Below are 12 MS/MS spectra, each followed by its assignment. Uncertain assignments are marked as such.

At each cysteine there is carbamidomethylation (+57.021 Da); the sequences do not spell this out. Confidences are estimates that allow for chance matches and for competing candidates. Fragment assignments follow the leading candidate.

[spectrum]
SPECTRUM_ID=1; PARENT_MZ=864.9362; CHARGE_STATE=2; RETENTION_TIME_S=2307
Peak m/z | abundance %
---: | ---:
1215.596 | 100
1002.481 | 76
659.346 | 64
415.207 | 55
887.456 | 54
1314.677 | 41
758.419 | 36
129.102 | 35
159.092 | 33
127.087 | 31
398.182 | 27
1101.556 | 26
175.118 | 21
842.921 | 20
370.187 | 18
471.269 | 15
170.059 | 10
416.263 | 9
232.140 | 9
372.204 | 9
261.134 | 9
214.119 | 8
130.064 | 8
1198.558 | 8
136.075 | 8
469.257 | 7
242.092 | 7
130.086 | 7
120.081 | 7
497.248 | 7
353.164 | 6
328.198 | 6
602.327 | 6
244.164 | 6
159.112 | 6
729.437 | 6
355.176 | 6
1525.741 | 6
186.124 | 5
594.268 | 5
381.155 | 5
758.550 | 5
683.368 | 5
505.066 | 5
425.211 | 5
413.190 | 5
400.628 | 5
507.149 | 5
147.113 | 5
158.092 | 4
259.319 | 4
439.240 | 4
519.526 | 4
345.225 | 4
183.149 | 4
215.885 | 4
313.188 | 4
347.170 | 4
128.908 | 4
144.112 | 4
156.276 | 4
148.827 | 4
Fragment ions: 175.12 is y1 +R | 232.14 is y2 +G | 345.23 is y3 +L | 416.26 is y4 +A | 602.33 is y6 +GE | 659.35 is y7 +G | 758.42 is y8 +V | 887.46 is y9 +E | 1002.48 is y10 +D | 1101.56 is y11 +V | 1215.60 is y12 +N | 1314.68 is y13 +V | 415.21 is b3 +(carb)-WGK | 158.09 is y1-NH3 | 328.20 is y3-NH3 | 1198.56 is y12-NH3 | 398.18 is b3-NH3 | 497.25 is b4-NH3 | 186.12 is GK internal | 214.12 is VN internal | 313.19 is VNV internal | 159.09 is imm W
Leading candidate: (carb)-WGKVNVDEVGGEALGR (firm, 99%)
Modifications: carbamylation on the N-terminus | Organism: Homo sapiens

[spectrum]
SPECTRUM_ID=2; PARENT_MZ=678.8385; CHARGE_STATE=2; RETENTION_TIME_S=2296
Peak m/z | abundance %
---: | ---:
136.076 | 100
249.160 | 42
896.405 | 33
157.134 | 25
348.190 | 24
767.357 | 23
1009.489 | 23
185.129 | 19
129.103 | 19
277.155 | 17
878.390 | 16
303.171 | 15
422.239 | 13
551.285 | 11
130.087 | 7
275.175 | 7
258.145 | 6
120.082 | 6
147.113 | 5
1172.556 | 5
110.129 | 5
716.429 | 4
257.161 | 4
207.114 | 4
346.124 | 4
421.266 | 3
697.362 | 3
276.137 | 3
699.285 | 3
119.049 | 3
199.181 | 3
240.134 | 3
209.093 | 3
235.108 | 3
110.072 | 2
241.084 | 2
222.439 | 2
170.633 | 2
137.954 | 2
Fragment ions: 147.11 is y1 +K | 275.18 is y2 +Q | 422.24 is y3 +F | 551.29 is y4 +E | 767.36 is y6 +SE | 896.41 is y7 +E | 1009.49 is y8 +L | 1172.56 is y9 +Y | 185.13 is b2 +LA | 348.19 is b3 +Y | 129.10 is y1-H2O | 130.09 is y1-NH3 | 257.16 is y2-H2O | 258.15 is y2-NH3 | 878.39 is y7-H2O | 157.13 is a2 | 207.11 is AY-CO internal | 235.11 is AY internal | 249.16 is YL-CO internal | 276.14 is FQ internal | 277.16 is YL internal | 346.12 is ESE internal | 120.08 is imm F | 136.08 is imm Y
Leading candidate: LAYLESEEFQK (firm, 99%)
Modifications: none | Organism: Homo sapiens

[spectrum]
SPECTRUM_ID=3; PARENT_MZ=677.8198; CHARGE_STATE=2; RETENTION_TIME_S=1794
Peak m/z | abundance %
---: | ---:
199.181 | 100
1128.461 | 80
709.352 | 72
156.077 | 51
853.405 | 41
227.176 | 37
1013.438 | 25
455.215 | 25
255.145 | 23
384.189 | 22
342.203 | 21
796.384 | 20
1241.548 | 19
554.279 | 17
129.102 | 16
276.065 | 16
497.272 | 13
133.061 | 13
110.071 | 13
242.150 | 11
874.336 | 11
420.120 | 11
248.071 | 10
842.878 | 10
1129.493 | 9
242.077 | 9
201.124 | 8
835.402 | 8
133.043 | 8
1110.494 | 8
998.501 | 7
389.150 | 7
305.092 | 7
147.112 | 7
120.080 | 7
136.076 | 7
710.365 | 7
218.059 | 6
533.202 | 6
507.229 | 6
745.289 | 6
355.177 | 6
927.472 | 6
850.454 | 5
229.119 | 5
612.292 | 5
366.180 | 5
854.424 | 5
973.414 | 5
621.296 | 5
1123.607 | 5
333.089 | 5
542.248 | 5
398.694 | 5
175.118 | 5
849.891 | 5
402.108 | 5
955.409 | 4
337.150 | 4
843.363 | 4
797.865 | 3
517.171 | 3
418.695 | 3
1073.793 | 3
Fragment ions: 156.08 is y1 +H | 255.15 is y2 +V | 384.19 is y3 +E | 497.27 is y4 +I | 709.35 is y6 +PD | 355.18 is y6^2+ | 796.38 is y7 +S | 398.69 is y7^2+ | 853.41 is y8 +G | 1013.44 is y9 +C | 1128.46 is y10 +D | 1241.55 is y11 +L | 227.18 is b2 +IL | 342.20 is b3 +D | 366.18 is y3-H2O | 835.40 is y8-H2O | 199.18 is a2 | 201.12 is LD-CO internal | 218.06 is CG internal | 229.12 is LD internal | 248.07 is DC-CO internal | 276.07 is DC internal | 305.09 is CGS internal | 333.09 is DCG internal | 389.15 is LDC internal | 420.12 is DCGS internal | 455.22 is PDIE internal | 554.28 is PDIEV internal | 110.07 is imm H | 133.04 is imm C(cam)
Leading candidate: ILDCGSPDIEVH (firm, 99%)
Modifications: only the fixed ones | Organism: Homo sapiens

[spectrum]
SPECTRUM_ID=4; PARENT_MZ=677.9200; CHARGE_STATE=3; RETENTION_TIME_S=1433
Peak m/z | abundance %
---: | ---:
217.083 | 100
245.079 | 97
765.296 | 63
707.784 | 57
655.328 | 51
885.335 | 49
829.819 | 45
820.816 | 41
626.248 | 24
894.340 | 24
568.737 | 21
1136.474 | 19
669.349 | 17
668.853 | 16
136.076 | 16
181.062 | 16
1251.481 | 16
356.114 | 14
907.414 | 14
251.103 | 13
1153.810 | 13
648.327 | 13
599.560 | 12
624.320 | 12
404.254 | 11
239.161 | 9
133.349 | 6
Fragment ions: 404.25 is y3 +KEK | 648.33 is y5 +ED | 1136.47 is y9 | 568.74 is y9^2+ | 626.25 is y10^2+ +D | 707.78 is y11^2+ +Y | 765.30 is y12^2+ +D | 829.82 is y13^2+ +E | 894.34 is y14^2+ +E | 245.08 is b2 +DE | 820.82 is y13-H2O^2+ | 885.34 is y14-H2O^2+ | 356.11 is b3-H2O | 217.08 is a2 | 136.08 is imm Y
Leading candidate: DEEEDYDDDEEEDKEK (firm, 99%)
Modifications: none | Organism: Homo sapiens

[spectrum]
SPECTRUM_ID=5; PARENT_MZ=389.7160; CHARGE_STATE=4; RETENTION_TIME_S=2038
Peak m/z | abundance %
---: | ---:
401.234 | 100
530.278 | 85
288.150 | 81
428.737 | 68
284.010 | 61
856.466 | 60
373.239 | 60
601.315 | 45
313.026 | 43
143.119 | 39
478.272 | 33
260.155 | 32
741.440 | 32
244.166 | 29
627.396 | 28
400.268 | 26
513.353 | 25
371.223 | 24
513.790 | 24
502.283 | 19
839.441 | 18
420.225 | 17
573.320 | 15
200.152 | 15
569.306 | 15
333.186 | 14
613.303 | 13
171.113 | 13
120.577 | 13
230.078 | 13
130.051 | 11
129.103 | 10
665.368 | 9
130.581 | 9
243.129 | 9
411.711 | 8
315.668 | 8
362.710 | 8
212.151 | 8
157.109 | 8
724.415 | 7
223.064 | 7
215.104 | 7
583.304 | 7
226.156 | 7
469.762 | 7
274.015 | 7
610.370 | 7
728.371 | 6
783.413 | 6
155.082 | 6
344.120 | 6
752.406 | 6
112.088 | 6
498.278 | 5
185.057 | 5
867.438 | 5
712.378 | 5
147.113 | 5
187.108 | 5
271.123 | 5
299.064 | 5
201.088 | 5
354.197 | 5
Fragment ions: 147.11 is y1 +K | 244.17 is y2 +P | 400.27 is y3 +R | 513.35 is y4 +L | 627.40 is y5 +N | 741.44 is y6 +N | 371.22 is y6^2+ | 856.47 is y7 +D | 428.74 is y7^2+ | 478.27 is y8^2+ +V | 513.79 is y9^2+ +A | 288.15 is b2 +RM | 401.23 is b3 +I | 530.28 is b4 +E | 601.32 is b5 +A | 129.10 is y1-H2O | 226.16 is y2-H2O | 610.37 is y5-NH3 | 724.42 is y6-NH3 | 362.71 is y6-NH3^2+ | 839.44 is y7-NH3 | 420.23 is y7-NH3^2+ | 469.76 is y8-NH3^2+ | 569.31 is y10-H2O^2+ | 271.12 is b2-NH3 | 583.30 is b5-H2O | 260.16 is a2 | 373.24 is a3 | 502.28 is a4 | 573.32 is a5 | 143.12 is AV-CO internal | 171.11 is AV internal | 187.11 is VD-CO internal | 201.09 is EA internal | 215.10 is VD internal | 230.08 is DN internal | 344.12 is DNN internal | 498.28 is NNLR internal | 112.09 is imm R-NH3
Leading candidate: RMIEAVDNNLRPK (firm, 99%)
Modifications: none | Organism: Homo sapiens

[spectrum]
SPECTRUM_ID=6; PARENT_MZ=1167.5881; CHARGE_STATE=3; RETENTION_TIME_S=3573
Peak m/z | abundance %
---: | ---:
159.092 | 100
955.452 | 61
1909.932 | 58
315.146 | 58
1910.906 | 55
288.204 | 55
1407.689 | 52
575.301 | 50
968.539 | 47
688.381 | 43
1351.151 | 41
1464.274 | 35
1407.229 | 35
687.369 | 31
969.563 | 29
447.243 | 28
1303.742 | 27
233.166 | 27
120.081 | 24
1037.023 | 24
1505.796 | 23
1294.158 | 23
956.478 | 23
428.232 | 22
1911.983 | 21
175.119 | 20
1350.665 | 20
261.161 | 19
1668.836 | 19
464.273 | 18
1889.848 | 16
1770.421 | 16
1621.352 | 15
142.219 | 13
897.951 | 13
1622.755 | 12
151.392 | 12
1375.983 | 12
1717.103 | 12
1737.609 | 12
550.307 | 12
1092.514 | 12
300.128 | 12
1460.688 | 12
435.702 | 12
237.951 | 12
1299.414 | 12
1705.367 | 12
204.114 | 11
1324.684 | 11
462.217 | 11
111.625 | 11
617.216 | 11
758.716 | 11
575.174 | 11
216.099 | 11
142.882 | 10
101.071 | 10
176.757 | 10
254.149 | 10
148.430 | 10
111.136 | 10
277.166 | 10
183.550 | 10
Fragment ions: 175.12 is y1 +R | 288.20 is y2 +L | 550.31 is y4 +FD | 687.37 is y5 +H | 968.54 is y8 +PLA | 1668.84 is y14 | 1909.93 is y17 +PGS | 955.45 is y17^2+ | 1350.67 is y24^2+ | 261.16 is b2 +LF | 447.24 is b3 +W | 575.30 is b4 +Q | 688.38 is b5 +I | 1092.51 is y19-NH3^2+ | 233.17 is a2 | 216.10 is SQ internal | 315.15 is WQ internal | 428.23 is WQI internal | 462.22 is FWQ internal | 101.07 is imm Q | 120.08 is imm F | 159.09 is imm W
Leading candidate: LFWQILNGQLSQYPGSYSDFSTPLAHFDLR (good, 90%)
Modifications: none | Organism: Homo sapiens

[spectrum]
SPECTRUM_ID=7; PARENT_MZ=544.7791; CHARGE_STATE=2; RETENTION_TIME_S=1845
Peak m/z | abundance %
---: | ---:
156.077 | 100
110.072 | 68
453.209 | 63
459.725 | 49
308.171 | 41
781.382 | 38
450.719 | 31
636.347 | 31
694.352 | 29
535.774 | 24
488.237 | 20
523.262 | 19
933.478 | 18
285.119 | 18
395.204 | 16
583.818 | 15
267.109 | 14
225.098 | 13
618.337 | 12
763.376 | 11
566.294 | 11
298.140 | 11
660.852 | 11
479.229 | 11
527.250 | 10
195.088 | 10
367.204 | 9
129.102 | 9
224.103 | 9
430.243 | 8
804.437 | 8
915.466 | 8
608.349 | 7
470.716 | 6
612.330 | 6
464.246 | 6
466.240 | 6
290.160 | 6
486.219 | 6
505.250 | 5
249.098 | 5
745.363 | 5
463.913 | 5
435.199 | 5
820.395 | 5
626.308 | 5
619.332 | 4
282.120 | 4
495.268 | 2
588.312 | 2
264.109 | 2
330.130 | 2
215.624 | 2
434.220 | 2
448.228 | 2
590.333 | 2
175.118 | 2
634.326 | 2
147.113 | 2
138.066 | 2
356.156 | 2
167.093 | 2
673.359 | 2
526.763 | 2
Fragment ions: 156.08 is y1 +H | 285.12 is y2 +E | 356.16 is y3 +A | 453.21 is y4 +P | 566.29 is y5 +L | 694.35 is y7 +GA | 781.38 is y8 +S | 459.73 is y9^2+ +H | 488.24 is y10^2+ +G | 308.17 is b3 +LGH | 395.20 is b4 +S | 523.26 is b6 +GA | 636.35 is b7 +L | 367.20 is b8^2+ +P | 804.44 is b9 +A | 933.48 is b10 +E | 138.07 is y1-H2O | 267.11 is y2-H2O | 435.20 is y4-H2O | 763.38 is y8-H2O | 450.72 is y9-H2O^2+ | 479.23 is y10-H2O^2+ | 290.16 is b3-H2O | 434.22 is b5-H2O | 505.25 is b6-H2O | 618.34 is b7-H2O | 915.47 is b10-H2O | 495.27 is a6 | 608.35 is a7 | 535.77 is precursor-H2O^2+ | 167.09 is GH-CO internal | 195.09 is GH internal | 225.10 is HS internal | 264.11 is GHS-H2O internal | 282.12 is GHS internal | 298.14 is PAE internal | 110.07 is imm H
Leading candidate: LGHSGALPAEH (firm, 99%)
Modifications: none | Organism: Homo sapiens

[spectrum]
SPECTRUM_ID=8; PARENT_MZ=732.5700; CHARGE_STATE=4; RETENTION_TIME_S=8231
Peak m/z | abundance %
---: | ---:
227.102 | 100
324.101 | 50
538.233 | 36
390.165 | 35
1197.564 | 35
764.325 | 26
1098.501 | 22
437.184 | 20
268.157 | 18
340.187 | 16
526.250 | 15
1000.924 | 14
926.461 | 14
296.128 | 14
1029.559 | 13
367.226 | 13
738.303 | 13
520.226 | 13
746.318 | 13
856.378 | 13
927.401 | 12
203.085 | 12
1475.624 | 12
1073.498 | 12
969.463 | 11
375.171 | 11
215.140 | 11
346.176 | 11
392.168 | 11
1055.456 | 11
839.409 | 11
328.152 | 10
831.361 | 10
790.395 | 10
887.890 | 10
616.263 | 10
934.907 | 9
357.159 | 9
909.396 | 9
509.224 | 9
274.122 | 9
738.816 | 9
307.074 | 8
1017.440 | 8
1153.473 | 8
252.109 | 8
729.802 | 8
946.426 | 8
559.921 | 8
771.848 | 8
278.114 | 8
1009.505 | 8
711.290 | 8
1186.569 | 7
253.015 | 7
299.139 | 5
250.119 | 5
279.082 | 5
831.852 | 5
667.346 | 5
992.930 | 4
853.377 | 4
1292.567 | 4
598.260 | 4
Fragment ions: 296.13 is y2 +YN | 1055.46 is y8 | 1475.62 is y12 | 738.30 is y12^2+ | 831.36 is y14^2+ +GE | 887.89 is y15^2+ +L | 1000.92 is y17^2+ +PE | 324.10 is b2 +YC | 437.18 is b3 +L | 538.23 is b4 +T | 764.33 is b6 +PE | 927.40 is b7 +Y | 1153.47 is b9 +PE | 278.11 is y2-H2O | 729.80 is y12-NH3^2+ | 520.23 is b4-H2O | 746.32 is b6-H2O | 909.40 is b7-H2O | 328.15 is TPE internal | 340.19 is PEL internal | 357.16 is CLT-H2O internal | 375.17 is CLT internal | 390.17 is PEY internal | 526.25 is PELGE internal | 616.26 is PEYPE internal
Leading candidate: YCLTPEYPELGEPAHN(deam)HHAHNYYN (tentative, 55%); YCLTPEYPELGEPAHNHHAHN(deam)YYN (speculative, 30%)
Organism: Homo sapiens

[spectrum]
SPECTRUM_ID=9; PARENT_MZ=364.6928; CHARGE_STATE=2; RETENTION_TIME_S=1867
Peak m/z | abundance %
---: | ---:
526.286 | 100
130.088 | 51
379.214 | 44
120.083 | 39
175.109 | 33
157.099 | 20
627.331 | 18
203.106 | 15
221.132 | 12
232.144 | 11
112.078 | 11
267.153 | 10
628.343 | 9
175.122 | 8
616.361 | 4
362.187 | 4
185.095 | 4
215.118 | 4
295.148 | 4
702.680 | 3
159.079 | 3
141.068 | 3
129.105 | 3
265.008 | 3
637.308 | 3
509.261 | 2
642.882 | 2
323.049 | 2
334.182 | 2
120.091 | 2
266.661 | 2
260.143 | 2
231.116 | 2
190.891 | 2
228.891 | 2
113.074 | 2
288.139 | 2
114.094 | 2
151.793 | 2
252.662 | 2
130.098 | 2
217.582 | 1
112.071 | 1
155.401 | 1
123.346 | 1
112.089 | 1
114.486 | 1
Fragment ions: 175.12 is y1 +R | 232.14 is y2 +G | 379.21 is y3 +F | 526.29 is y4 +F | 627.33 is y5 +T | 203.11 is b2 +TT | 215.12 is y2-NH3 | 362.19 is y3-NH3 | 509.26 is y4-NH3 | 185.10 is b2-H2O | 175.11 is a2 | 267.15 is FF-CO internal | 295.15 is FF internal | 112.09 is imm R-NH3 | 120.08 is imm F
Leading candidate: TTFFGR (firm, 99%)
Modifications: none | Organism: Homo sapiens

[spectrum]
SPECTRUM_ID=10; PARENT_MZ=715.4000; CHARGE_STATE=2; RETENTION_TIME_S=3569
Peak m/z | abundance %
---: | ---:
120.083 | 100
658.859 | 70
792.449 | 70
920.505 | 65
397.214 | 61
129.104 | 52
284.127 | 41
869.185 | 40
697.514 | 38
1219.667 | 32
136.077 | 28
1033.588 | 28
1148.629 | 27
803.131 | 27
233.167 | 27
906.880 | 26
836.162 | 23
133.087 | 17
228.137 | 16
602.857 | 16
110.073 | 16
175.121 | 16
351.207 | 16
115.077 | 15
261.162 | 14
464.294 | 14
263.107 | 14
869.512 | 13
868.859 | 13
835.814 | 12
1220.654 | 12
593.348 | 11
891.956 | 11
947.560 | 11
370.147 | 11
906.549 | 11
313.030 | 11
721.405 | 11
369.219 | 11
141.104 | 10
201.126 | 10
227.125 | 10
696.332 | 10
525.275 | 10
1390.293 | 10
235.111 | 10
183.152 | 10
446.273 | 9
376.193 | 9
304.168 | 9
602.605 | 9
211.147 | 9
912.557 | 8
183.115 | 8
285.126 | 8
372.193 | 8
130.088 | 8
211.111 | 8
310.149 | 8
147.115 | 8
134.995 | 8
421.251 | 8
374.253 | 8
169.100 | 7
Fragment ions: 175.12 is y1 +R | 446.27 is y4 +AIS | 593.35 is y5 +F | 721.41 is y6 +Q | 792.45 is y7 +A | 920.51 is y8 +Q | 1033.59 is y9 +I | 1148.63 is y10 +D | 1219.67 is y11 +A | 658.86 is y12^2+ +P | 211.15 is b2 +LP | 397.21 is b4 +AD | 183.15 is a2 | 369.22 is a4 | 284.13 is PAD internal | 525.28 is PADIQ internal | 120.08 is imm F
Leading candidate: LPADIQAQFAISR (firm, 99%)
Modifications: none | Organism: Homo sapiens

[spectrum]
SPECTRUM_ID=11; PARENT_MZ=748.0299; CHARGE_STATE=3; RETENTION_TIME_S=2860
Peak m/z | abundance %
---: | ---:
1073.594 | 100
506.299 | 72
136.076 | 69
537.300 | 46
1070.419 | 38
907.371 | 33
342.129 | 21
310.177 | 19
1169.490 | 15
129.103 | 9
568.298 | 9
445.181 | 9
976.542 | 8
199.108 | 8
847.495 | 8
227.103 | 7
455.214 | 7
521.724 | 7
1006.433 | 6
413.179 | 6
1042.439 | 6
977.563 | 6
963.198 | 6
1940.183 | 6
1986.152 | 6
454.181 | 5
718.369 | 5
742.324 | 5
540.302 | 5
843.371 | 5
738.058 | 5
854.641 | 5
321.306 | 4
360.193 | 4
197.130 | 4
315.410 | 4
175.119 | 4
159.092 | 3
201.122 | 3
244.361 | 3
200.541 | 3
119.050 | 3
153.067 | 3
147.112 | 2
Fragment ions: 147.11 is y1 +K | 310.18 is y2 +Y | 506.30 is y4 +PV | 847.50 is y7 +DLL | 976.54 is y8 +E | 1073.59 is y9 +P | 537.30 is y9^2+ | 907.37 is b8 | 454.18 is b8^2+ | 1070.42 is b9 +Y | 1169.49 is b10 +V | 129.10 is y1-H2O | 413.18 is b3-NH3 | 742.32 is b7-H2O | 843.37 is b8-CH4SO | 445.18 is b8-H2O^2+ | 1006.43 is b9-CH4SO | 1042.44 is a9 | 197.13 is VP internal | 199.11 is PE-CO internal | 227.10 is PE internal | 342.13 is PED internal | 360.19 is YVP internal | 455.21 is PEDL internal | 568.30 is PEDLL internal | 136.08 is imm Y | 159.09 is imm W
Leading candidate: KWDGEGSM(ox)YVPEDLLPVYK (good, 90%)
Modifications: oxidation on M8 | Organism: Homo sapiens

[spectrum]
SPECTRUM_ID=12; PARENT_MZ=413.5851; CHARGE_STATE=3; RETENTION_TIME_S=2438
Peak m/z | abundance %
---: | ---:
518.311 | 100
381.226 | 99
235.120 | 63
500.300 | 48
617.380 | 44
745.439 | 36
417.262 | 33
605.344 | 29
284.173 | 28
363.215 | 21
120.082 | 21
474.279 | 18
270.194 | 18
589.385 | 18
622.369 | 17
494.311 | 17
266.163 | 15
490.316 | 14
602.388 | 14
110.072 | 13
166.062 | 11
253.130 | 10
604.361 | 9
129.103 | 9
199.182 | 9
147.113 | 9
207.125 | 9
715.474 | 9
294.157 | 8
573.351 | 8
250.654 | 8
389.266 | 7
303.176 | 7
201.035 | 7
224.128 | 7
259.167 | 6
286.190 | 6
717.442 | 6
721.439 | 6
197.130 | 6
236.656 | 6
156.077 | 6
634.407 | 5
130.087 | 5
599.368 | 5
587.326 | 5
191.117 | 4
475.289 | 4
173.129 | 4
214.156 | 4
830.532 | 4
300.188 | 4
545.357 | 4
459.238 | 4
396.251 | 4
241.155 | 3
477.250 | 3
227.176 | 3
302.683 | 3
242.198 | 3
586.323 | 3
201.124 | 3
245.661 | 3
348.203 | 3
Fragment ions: 147.11 is y1 +K | 284.17 is y2 +H | 381.23 is y3 +P | 191.12 is y3^2+ | 494.31 is y4 +I | 622.37 is y5 +Q | 721.44 is y6 +V | 270.19 is b2 +RL | 417.26 is b3 +F | 518.31 is b4 +T | 617.38 is b5 +V | 745.44 is b6 +Q | 129.10 is y1-H2O | 130.09 is y1-NH3 | 266.16 is y2-H2O | 363.22 is y3-H2O | 605.34 is y5-NH3 | 303.18 is y5-NH3^2+ | 500.30 is b4-H2O | 250.65 is b4-H2O^2+ | 599.37 is b5-H2O | 300.19 is b5-H2O^2+ | 242.20 is a2 | 389.27 is a3 | 490.32 is a4 | 589.39 is a5 | 717.44 is a6 | 173.13 is TV-CO internal | 201.12 is TV internal | 207.13 is PH-CO internal | 235.12 is PH internal | 348.20 is IPH internal | 110.07 is imm H | 120.08 is imm F
Leading candidate: RLFTVQIPHK (firm, 99%)
Modifications: none | Organism: Homo sapiens

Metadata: The sample analysed here came from Homo sapiens. Fragmentation by HCD.